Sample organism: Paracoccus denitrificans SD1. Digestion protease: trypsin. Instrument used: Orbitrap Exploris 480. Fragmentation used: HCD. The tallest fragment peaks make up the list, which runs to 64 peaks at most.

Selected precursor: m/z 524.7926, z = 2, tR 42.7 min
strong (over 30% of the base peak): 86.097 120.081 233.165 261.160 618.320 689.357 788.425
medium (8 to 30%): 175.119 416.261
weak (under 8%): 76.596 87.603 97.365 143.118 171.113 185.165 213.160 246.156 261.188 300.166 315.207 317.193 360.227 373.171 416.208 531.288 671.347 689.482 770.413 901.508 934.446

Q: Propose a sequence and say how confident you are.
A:
* FLVASDVAAR, probability 0.99

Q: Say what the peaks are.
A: 175.119 = y1 | 246.156 = y2 | 317.193 = y3 | 416.261 = y4 | 531.288 = y5 | 618.320 = y6 | 689.357 = y7 | 788.425 = y8 | 901.508 = y9 | 261.160 = b2 | 360.227 = b3 | 300.166 = y3-NH3 | 671.347 = y7-H2O | 770.413 = y8-H2O | 233.165 = a2 | 143.118 = int(VA-CO) | 171.113 = int(VA) | 185.165 = int(LV-CO) | 213.160 = int(LV) | 373.171 = int(VASD) | 86.097 = imm L/I | 120.081 = imm F

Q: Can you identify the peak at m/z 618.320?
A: m/z 618.320 is due to y6, that is, the last 6 residues (SDVAAR), charge 1+.

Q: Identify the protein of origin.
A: DEAD-box ATP-dependent RNA helicase RhpA (DI616_04100, A0A533I9Z8), residues 305 to 314.